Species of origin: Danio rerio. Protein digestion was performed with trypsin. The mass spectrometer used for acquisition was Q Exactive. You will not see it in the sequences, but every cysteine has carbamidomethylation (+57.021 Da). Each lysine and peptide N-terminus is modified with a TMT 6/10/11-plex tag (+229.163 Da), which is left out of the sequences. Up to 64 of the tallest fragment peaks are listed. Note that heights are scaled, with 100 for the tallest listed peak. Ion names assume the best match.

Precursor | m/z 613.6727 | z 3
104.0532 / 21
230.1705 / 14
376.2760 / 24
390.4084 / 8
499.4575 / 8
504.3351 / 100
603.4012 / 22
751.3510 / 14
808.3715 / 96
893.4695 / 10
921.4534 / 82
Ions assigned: {"y1 +K": 376.28, "y3 +GA": 504.34, "y4 +V": 603.40, "b5": 751.35, "b6 +G": 808.37, "b7 +L": 921.45, "immonium M": 104.05, "tag ion": 230.17}
Best match: SMSTDGLMALVGAK [highly likely, 90%]
PTMs: only the fixed ones; Calculated mass: 1838.0047 Da; Error: -4.6 ppm; Bond coverage: 6 of 13; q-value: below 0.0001; Measured neutral mass: 1837.996 Da